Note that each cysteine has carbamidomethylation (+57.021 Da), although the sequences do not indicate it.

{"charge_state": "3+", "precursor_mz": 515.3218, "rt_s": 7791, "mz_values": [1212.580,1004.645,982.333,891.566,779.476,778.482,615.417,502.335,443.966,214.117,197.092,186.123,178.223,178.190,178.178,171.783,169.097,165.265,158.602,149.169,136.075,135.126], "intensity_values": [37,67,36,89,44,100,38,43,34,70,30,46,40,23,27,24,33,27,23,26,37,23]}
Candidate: VNVNLLIYLLNKK
Conf.: confident, 99%
Other candidates: none in contention
Mods: none
Calculated mass: 1542.9497 Da
Error: -4.0 ppm
Intensity explained: 57%
Backbone bonds with an ion: 6 of 12
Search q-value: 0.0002
Ion assignments: [(136.075, "imm Y"), (186.123, "a2"), (197.092, "b2-NH3"), (214.117, "b2"), (502.335, "y4"), (615.417, "y5"), (778.482, "y6"), (891.566, "y7"), (1004.645, "y8")]

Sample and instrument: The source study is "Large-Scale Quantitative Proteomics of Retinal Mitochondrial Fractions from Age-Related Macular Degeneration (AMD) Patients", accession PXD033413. The sample material stems from Homo sapiens. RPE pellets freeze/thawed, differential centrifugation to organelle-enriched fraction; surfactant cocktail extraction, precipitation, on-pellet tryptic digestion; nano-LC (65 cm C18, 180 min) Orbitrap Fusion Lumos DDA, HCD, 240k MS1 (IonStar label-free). Recorded for this sample: material: retinal pigment epithelium, organelle-enriched fraction; clinical group: no AMD (Minnesota Grading System stage 1). The sample was digested using trypsin. The spectra were recorded on Orbitrap Fusion Lumos.